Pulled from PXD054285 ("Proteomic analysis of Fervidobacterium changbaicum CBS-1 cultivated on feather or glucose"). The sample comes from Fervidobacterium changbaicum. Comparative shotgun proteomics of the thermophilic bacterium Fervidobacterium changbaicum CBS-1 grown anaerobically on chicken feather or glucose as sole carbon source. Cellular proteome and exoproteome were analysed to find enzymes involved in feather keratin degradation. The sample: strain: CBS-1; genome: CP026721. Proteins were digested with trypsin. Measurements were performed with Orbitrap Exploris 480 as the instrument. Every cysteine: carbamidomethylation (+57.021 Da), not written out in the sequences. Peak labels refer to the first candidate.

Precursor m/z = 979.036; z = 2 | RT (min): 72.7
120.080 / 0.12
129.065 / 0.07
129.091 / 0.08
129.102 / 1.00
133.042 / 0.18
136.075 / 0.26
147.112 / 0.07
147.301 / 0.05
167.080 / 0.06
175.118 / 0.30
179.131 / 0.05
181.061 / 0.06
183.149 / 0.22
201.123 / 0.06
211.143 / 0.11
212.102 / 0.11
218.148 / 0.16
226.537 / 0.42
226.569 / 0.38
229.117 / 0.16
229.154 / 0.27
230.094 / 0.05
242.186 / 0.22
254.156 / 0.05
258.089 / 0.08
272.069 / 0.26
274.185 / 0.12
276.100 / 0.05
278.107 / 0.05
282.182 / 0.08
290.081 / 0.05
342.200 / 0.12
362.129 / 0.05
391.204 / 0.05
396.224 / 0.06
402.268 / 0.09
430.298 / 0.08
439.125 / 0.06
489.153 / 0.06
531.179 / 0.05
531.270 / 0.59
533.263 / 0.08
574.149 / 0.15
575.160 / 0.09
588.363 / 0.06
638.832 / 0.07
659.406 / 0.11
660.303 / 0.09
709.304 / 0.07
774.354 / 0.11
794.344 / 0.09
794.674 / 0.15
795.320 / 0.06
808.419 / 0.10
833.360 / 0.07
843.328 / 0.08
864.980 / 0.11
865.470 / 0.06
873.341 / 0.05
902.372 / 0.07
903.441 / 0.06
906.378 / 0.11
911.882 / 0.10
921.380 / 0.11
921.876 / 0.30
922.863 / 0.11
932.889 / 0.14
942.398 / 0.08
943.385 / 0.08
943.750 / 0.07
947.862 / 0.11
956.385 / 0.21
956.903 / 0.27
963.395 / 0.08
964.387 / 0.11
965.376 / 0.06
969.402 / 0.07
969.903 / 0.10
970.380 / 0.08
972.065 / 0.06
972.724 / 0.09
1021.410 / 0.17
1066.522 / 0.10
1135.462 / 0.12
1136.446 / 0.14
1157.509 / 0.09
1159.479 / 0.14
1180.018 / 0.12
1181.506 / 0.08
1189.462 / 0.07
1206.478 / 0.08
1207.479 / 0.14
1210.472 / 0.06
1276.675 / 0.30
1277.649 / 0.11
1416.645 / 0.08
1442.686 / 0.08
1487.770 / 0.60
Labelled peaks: 147.112 = y1 +K; 218.148 = y2 +A; 402.268 = y4 +AL; 659.406 = y7 +SGI; 1066.522 = y10 +YED; 1276.675 = y12 +PL; 638.832 = y12 2+; 1487.770 = y14 +PN; 808.419 = y15 2+ +K; 864.980 = y16 2+ +L; 229.117 = b2 +ID; 342.200 = b3 +L; 1442.686 = b13; 129.102 = y1-H2O; 201.123 = a2; 136.075 = Imm-Y
Sequence: IDLKPNPLYEDSGIALAK
Assignment confidence: near certain, 99%
Modifications: none
Calculated mass: 1956.0568 Da
Matched intensity: 26%
Protein: M18 family aminopeptidase (CBS1_02125, A0ABX5QQN0)
Organism: Fervidobacterium changbaicum
Observed mass: 1956.057 Da